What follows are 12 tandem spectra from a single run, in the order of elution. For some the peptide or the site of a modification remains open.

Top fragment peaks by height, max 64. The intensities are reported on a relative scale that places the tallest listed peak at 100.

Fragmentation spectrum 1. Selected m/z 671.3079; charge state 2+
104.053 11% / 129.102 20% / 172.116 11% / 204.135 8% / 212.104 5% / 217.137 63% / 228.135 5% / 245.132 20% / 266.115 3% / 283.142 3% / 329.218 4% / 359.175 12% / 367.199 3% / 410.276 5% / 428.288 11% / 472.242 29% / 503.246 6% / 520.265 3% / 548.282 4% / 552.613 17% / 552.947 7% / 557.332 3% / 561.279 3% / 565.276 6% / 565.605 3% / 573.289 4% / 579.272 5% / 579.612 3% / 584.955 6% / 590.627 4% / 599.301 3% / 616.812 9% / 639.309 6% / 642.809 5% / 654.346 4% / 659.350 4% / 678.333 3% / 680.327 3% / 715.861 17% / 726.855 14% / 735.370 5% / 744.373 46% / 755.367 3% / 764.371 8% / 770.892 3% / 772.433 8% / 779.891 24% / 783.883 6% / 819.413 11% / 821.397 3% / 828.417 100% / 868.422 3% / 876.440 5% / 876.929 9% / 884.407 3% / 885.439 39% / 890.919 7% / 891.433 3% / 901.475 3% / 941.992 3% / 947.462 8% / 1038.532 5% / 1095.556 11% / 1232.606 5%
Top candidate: M[Oxidation]QAEDRIDYGK
Confidence: tentative
Next best: none in contention
Peak labels: y(1)-H2O (129.102); imm M (104.053); y(2) (204.135); parent-CH4SO++ (639.309); b(2)-CH4SO (212.104); y(3) (367.199); b(3)-CH4SO (283.142)
Probably mixed in: MINPAGPTHGHEIRPSDGK (3+), giving b(2) (245.132); b(3) (359.175); y(5) (503.246); y(6) (659.350); y(7) (772.433); y(8) (901.475); y(9) (1038.532); y(10) (1095.556); y(11) (1232.606)

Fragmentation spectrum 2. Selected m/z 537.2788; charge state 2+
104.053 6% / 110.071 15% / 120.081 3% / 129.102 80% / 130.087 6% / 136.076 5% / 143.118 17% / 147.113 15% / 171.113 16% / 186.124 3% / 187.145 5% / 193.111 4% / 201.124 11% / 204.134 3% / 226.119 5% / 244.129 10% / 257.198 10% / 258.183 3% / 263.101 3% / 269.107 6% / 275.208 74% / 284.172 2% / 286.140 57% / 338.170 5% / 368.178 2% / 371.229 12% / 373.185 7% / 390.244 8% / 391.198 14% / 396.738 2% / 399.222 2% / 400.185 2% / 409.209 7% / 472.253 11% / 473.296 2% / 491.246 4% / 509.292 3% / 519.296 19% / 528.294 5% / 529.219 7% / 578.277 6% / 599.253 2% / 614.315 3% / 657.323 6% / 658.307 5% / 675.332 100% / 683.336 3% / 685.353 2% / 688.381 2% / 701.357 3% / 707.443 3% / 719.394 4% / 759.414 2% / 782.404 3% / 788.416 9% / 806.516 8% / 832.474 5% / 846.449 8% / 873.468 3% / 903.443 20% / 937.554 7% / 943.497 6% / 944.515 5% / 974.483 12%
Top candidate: VADIPSTNEK
Confidence: confident
Next best: none in contention
Peak labels: y(6) (675.332); y(1)-H2O (129.102); b(3) (286.140); y(8) (903.443); a(2) (143.118); b(2) (171.113); y(1) (147.113); a(4) (371.229); y(9) (974.483); y(7) (788.416); y(1)-NH3 (130.087); y(5) (578.277); y(6)-H2O (657.323); y(6)-NH3 (658.307); y(6)++ (338.170); y(4) (491.246); int(PSTN) (400.185); b(4) (399.222)

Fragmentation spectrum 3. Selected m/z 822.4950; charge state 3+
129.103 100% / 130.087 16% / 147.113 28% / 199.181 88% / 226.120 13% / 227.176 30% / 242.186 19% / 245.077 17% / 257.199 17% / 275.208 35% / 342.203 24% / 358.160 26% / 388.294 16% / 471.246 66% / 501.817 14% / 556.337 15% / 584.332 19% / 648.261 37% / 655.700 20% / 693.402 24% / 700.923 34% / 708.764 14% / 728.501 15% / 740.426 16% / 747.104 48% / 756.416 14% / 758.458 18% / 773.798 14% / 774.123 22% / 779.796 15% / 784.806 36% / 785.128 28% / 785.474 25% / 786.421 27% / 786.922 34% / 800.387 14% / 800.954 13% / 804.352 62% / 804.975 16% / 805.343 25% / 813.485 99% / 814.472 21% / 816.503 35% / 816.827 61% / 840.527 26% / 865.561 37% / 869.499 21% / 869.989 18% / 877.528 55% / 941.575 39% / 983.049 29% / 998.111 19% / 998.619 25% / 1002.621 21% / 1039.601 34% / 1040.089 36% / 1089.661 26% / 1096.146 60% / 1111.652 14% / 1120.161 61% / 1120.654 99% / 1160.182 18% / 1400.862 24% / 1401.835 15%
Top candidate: IIDELKKPQPTISHHLNILKK
Confidence: confident
Next best: none in contention
Peak labels: y(1)-H2O (129.103); y(14)++ (813.485); y(19)++ isotope (1120.654); a(2) (199.181); b(4) (471.246); y(19)++ (1120.161); parent-NH3+++ (816.827); b(19)++ (1096.146); y(15)++ (877.528); y(19)+++ (747.104); y(16)++ (941.575); y(7) (865.561); y(2) (275.208); parent-H2O+++ (816.503); y(12)++ (700.923); b(18)++ (1039.601); b(2) (227.176); b(17)++ (983.049); y(1) (147.113); b(7) (840.527); y(9) (1089.661); int(IDE) (358.160); y(17)++ isotope (998.619); b(3) (342.203); y(12) (1400.862); b(15)++ (869.499); y(8) (1002.621); int(LK) (242.186); b(5) (584.332); y(17)++ (998.111); b(20)++ (1160.182); int(DE) (245.077); y(2)-H2O (257.199); y(14)-NH3++ (804.975); y(3) (388.294); y(1)-NH3 (130.087); a(5) (556.337); y(6) (728.501); y(19)-NH3++ (1111.652); y(18)+++ (708.764); y(8)++ (501.817); int(PQ) (226.120); b(14)++ (800.954)

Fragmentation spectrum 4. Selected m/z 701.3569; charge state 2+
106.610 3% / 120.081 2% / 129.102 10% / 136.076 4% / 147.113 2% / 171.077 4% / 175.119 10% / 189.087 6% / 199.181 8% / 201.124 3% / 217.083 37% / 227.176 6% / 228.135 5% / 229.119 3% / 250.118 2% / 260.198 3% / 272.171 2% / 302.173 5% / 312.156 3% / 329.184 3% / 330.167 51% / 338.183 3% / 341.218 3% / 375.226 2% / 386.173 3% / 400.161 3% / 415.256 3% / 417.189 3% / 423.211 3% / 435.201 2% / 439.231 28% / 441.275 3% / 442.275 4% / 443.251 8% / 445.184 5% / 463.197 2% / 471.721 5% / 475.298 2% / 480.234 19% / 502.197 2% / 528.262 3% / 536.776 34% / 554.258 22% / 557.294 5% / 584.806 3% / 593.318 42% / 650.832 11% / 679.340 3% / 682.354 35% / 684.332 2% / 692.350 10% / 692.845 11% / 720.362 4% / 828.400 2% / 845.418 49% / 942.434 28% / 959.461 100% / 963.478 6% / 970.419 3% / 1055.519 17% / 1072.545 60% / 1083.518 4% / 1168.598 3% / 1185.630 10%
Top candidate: TDILNYKDTYR
Confidence: confident
Next best: none in contention
Peak labels: y(7) (959.461); y(8) (1072.545); b(3) (330.167); y(6) (845.418); y(9)++ (593.318); b(2) (217.083); y(5) (682.354); y(8)++ (536.776); y(3) (439.231); y(7)-NH3 (942.434); y(4) (554.258); y(7)++ (480.234); y(8)-NH3 (1055.519); y(10)++ (650.832); parent-NH3++ (692.845); y(1) (175.119); parent-H2O++ (692.350); y(9) (1185.630); b(4) (443.251); int(IL-CO) (199.181); int(IL) (227.176); a(2) (189.087); b(8) (963.478); a(3) (302.173); y(7)-NH3++ (471.721); b(5) (557.294); int(LN) (228.135); b(6) (720.362); imm Y (136.076); int(ILN) (341.218); int(DI-CO) (201.124); b(3)-H2O (312.156); y(6)++ (423.211); y(2) (338.183); y(8)-NH3++ (528.262); y(9)-NH3 (1168.598); a(4) (415.256); int(DI) (229.119); y(9)-NH3++ (584.806)

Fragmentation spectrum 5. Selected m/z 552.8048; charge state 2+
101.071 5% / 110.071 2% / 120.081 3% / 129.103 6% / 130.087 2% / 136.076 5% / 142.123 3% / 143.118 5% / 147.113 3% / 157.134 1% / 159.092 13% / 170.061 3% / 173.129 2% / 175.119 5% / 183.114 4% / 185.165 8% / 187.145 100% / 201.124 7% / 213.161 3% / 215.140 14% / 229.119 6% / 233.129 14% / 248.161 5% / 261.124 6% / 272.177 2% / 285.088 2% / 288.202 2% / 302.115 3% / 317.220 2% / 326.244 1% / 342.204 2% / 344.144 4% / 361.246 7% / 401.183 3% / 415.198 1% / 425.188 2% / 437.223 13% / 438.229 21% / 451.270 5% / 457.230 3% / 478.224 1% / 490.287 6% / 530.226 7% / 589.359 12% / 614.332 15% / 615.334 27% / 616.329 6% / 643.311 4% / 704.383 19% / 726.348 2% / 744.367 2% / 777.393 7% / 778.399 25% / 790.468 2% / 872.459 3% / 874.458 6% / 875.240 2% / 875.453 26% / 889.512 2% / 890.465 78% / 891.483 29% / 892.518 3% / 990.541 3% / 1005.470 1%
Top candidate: TIWDVELTK
Confidence: confident
Next best: none in contention
Peak labels: a(2) (187.145); y(7) (890.465); y(6) (704.383); b(2) (215.140); imm W (159.092); y(7)-NH3++ (437.223); y(5) (589.359); y(3) (361.246); int(VE-CO) (201.124); int(WDVE) (530.226); int(VE) (229.119); y(4) (490.287); y(1)-H2O (129.103); y(2) (248.161); int(DVE) (344.144); y(1) (147.113); int(WD) (302.115); int(DVEL) (457.230); y(7)-H2O (872.459); int(WDV) (401.183); b(6) (744.367); y(1)-NH3 (130.087); b(6)-H2O (726.348); int(VEL) (342.204); int(IWD) (415.198)

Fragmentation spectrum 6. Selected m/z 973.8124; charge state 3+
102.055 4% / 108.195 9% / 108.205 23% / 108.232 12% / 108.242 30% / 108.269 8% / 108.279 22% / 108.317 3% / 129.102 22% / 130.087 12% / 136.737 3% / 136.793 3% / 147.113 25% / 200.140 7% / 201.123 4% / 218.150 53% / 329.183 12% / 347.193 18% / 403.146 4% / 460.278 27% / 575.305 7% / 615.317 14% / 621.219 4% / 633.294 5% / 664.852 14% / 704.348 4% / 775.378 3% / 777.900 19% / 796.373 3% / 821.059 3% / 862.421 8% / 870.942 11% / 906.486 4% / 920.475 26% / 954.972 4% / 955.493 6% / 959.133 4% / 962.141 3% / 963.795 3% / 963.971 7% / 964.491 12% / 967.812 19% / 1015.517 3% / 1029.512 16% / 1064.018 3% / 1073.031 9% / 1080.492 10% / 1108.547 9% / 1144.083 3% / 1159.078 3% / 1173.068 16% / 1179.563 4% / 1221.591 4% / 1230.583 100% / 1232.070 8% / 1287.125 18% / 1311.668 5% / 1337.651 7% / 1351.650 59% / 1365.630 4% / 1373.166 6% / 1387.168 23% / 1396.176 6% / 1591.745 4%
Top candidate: GSSGSTRPLRTEVPEWVSMSAEDIEAK
Confidence: confident
Next best: none in contention
Peak labels: b(23)++ (1230.583); b(25)++ (1351.650); y(2) (218.150); y(4) (460.278); b(17)++ (920.475); y(1) (147.113); b(26)++ (1387.168); y(1)-H2O (129.102); parent-H2O+++ (967.812); b(15)++ (777.900); b(24)++ (1287.125); y(3) (347.193); b(22)++ (1173.068); b(19)++ (1029.512); b(12)++ (615.317); b(13)++ (664.852); y(3)-H2O (329.183); y(1)-NH3 (130.087); b(16)++ (870.942); y(10) (1080.492); b(21)++ (1108.547); b(20)++ (1073.031); y(8) (862.421); y(5) (575.305); y(2)-H2O (200.140); b(13)-NH3 (1311.668); b(7) (633.294); y(12) (1365.630); y(11) (1179.563); imm E (102.055); int(SAED) (403.146); y(2)-NH3 (201.123); y(6) (704.348); y(14) (1591.745); b(20)-H2O++ (1064.018); y(14)++ (796.373); y(20)++ (1144.083); y(7) (775.378)

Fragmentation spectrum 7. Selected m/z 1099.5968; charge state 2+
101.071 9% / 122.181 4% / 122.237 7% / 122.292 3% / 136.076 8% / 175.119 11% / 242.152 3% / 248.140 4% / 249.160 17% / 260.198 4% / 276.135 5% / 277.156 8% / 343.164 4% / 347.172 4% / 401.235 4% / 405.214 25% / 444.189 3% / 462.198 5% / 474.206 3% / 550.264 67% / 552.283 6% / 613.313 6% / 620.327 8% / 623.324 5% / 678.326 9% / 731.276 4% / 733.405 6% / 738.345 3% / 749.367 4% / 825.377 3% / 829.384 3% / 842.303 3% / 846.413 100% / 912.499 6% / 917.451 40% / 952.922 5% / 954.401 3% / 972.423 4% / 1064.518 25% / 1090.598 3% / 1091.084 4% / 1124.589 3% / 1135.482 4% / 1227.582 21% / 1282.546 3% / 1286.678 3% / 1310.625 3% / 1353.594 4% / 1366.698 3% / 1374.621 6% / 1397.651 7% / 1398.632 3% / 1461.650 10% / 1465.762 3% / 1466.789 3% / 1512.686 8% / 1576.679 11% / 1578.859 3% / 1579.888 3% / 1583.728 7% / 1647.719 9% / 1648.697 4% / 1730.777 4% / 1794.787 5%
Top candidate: IMRPDVSLPDEIVISSGEIK
Confidence: fairly confident
Next best: none in contention
Peak labels: y(6) (620.327); y(7) (733.405); b(5) (613.313); b(8) (912.499); parent-NH3++ (1091.084); y(2) (260.198); b(3) (401.235); b(13) (1465.762); y(12) (1286.678); b(14) (1578.859); b(10) (1124.589); b(12) (1366.698); parent-H2O++ (1090.598)

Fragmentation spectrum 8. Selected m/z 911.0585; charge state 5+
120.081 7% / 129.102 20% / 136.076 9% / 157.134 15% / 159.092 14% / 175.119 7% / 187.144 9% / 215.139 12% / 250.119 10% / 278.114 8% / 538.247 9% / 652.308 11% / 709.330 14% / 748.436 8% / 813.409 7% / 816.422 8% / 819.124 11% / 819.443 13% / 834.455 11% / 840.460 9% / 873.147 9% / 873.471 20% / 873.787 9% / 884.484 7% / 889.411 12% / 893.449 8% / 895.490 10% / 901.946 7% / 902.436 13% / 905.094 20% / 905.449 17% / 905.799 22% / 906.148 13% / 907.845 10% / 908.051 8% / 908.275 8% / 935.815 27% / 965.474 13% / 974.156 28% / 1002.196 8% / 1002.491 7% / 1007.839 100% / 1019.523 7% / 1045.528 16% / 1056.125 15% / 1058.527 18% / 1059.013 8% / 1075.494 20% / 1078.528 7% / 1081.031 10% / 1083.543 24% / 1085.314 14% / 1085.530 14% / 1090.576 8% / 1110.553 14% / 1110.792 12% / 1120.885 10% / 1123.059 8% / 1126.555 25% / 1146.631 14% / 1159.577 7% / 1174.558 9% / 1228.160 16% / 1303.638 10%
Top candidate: ITDANKDMWVENITDGMVIERHLSDGDIVLYNRQPSLHR
Confidence: fairly confident
Next best: none in contention
Peak labels: y(26)+++ (1007.839); y(25)+++ (974.156); y(24)+++ (935.815); y(29)+++ (1126.555); y(28)+++ (1083.543); b(9) (1075.494); y(27)+++ (1045.528); imm W (159.092); b(12)++ (709.330); b(8) (889.411); b(2) (215.139); b(11)++ (652.308); y(14)++ (834.455); y(33)+++ (1303.638); int(YN-CO) (250.119); y(22)+++ (873.147); imm Y (136.076); a(2) (187.144); b(9)++ (538.247); b(10) (1174.558); y(12)++ (748.436); int(YN) (278.114); y(30)+++ (1159.577); y(1) (175.119)

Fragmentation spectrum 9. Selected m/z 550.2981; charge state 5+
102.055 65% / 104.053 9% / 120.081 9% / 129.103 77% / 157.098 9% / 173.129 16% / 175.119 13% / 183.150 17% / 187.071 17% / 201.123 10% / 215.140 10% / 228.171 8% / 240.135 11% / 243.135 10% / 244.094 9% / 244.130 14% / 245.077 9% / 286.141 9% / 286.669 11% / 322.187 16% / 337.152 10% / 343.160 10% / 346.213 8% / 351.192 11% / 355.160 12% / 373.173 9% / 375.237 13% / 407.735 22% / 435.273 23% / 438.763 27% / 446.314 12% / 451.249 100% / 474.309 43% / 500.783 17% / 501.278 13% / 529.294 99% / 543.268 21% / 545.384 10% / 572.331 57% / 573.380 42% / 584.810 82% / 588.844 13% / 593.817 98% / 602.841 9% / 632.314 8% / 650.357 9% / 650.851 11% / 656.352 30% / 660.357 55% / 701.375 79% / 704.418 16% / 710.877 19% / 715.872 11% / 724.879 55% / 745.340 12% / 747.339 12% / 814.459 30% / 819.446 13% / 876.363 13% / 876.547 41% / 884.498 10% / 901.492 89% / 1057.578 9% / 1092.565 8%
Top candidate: KVFVVMDKSGIDEIEGVSIEHLFR
Confidence: confident
Next best: none in contention
Peak labels: y(7)++ (451.249); y(9)++ (529.294); y(10)++ (593.817); y(7) (901.492); y(10)-H2O++ (584.810); y(5) (701.375); int(GV-CO) (129.103); imm E (102.055); y(4) (572.331); b(13)++ (724.879); b(12)++ (660.357); b(4) (474.309); b(5) (573.380); y(6) (814.459); y(3) (435.273); y(6)++ (407.735); y(8)++ (500.783); int(EG) (187.071); y(2) (322.187); int(SI-CO) (173.129); b(6) (704.418); int(DK) (244.130); y(1) (175.119); b(3) (375.237); b(7) (819.446); a(4) (446.314); b(13)-H2O++ (715.872); y(4)++ (286.669); y(5)++ (351.192); int(EI) (243.135); int(EI-CO) (215.140); int(SI) (201.123); a(5) (545.384); y(11)++ (650.357); imm M (104.053); b(11)++ (602.841); int(DE) (245.077); int(GV) (157.098); int(GID) (286.141); y(9) (1057.578); imm F (120.081); int(SGID) (373.173); int(VFV) (346.213); b(2) (228.171)

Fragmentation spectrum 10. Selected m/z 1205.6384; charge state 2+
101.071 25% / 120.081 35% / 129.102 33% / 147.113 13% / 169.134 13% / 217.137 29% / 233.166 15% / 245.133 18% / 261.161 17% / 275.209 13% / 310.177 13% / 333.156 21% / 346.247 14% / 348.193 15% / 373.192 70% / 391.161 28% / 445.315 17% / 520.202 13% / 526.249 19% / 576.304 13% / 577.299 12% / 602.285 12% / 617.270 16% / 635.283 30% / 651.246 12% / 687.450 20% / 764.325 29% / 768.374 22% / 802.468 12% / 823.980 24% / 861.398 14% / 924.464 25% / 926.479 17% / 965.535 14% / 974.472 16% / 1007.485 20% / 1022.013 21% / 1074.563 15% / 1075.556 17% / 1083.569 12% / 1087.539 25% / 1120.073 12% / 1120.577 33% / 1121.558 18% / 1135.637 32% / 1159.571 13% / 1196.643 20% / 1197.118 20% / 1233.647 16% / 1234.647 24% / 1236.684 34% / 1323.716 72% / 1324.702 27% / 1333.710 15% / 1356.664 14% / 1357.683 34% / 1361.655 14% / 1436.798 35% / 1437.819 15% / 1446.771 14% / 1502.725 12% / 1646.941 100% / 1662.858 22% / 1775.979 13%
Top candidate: MIQFDEPILSTGLYDLEVAKK
Confidence: confident
Next best: none in contention
Peak labels: y(15) (1646.941); y(12) (1323.716); b(3) (373.192); imm F (120.081); y(13) (1436.798); y(11) (1236.684); y(1)-H2O (129.102); y(10) (1135.637); b(5) (635.283); a(2) (217.137); b(6) (764.325); int(QFD) (391.161); b(9) (1087.539); imm Q (101.071); y(15)++ (823.980); y(6) (687.450); parent-NH3++ (1197.118); parent-H2O++ (1196.643); b(2) (245.133); y(4) (445.315); b(8) (974.472); b(5)-H2O (617.270); y(19)-H2O++ (1074.563); y(8) (965.535); y(3) (346.247); y(1) (147.113); y(2) (275.209); int(QFDE) (520.202); y(16) (1775.979); y(7) (802.468); y(19)++ (1083.569)
Probably mixed in: AFNVDSISELVLINETAKEMGK (2+), giving b(3) (333.156); y(9) (1007.485); y(10) (1120.577); y(11) (1233.647)

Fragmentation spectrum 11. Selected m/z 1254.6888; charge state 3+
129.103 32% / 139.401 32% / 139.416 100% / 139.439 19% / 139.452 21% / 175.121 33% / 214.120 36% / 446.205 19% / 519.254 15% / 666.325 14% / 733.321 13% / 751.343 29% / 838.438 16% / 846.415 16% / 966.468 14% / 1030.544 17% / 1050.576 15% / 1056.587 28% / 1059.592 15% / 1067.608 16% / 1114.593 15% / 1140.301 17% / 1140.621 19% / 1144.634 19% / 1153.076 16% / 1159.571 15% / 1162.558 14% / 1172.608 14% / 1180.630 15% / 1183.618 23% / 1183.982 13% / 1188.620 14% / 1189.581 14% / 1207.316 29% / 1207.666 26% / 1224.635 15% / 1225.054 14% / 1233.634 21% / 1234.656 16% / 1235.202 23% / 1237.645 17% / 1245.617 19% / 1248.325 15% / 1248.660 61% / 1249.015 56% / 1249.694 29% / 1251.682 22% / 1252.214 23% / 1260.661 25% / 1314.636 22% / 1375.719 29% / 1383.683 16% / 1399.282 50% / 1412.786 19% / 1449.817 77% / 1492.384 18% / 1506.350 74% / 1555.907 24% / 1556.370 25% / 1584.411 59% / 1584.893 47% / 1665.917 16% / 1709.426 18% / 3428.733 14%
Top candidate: AAAMSYGVLTGATVKIVKNKNGLVDNAVEELMSVLR
Confidence: fairly confident
Next best: none in contention
Peak labels: y(27)++ (1449.817); y(28)++ (1506.350); parent-H2O+++ (1248.660); y(30)++ (1584.411); parent-NH3+++ (1249.015); y(26)++ (1399.282); b(3) (214.120); y(1) (175.121); y(34)+++ (1207.316); b(8) (751.343); y(11) (1260.661); y(29)++ (1555.907); y(22)++ (1235.202); b(25)++ (1251.682); b(23)++ (1144.634); y(32)++ (1709.426); b(9)-H2O (846.415); y(31)++ (1665.917); b(21)-H2O++ (1050.576); b(21)++ (1059.592); y(20)++ (1114.593); b(8)-H2O (733.321)

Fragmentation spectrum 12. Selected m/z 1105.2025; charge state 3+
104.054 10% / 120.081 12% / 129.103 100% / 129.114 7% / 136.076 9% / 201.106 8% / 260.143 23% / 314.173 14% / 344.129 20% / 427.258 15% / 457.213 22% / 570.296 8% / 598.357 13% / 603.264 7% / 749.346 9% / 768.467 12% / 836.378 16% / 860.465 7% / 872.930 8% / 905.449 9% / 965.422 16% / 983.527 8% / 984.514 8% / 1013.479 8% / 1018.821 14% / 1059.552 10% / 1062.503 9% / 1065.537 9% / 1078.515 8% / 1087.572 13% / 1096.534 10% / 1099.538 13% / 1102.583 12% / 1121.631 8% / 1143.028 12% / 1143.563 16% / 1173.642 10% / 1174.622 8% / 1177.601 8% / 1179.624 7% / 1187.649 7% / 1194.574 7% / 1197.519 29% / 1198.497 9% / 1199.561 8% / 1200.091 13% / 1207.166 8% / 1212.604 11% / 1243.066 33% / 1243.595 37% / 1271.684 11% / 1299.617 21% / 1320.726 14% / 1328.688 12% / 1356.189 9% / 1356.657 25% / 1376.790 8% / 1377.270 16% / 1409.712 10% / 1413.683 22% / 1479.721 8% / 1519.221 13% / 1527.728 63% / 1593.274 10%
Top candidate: KMPMDIISLEVERAFENITMESSNENASK
Confidence: fairly confident
Next best: none in contention
Peak labels: y(1)-H2O (129.103); y(27)++ (1527.728); y(22)++ (1243.066); y(11) (1197.519); b(2) (260.143); y(25)++ (1413.683); int(PMDI) (457.213); y(23)++ (1299.617); int(PMD) (344.129); y(9) (965.422); y(8) (836.378); y(27)+++ (1018.821); y(27)-NH3++ (1519.221); parent-NH3+++ (1099.538); imm F (120.081); y(20)++ (1143.028); imm M (104.054); y(28)++ (1593.274); y(24)++ (1356.189); y(28)+++ (1062.503); y(7) (749.346); y(21)++ (1199.561); y(19)++ (1078.515); int(PMDII) (570.296); b(5) (603.264); imm R (129.114)

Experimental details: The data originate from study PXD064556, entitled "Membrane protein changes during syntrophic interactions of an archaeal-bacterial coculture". Organisms in this study: Nitratidesulfovibrio vulgaris str. Hildenborough and Methanococcus maripaludis S2. The study examines how membrane proteins change when the methanogenic archaeon Methanococcus maripaludis grows in syntrophic coculture with the bacterium Desulfovibrio vulgaris. Monocultures of each partner and cocultures were grown anaerobically in CCMA medium to stationary phase, in 5 biological replicates each, and analysed by label-free proteomics. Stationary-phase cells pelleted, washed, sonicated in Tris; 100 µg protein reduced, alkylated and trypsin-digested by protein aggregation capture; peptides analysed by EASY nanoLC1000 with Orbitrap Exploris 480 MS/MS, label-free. The protease used was trypsin. Spectra were recorded on Orbitrap Exploris 480 using HCD fragmentation.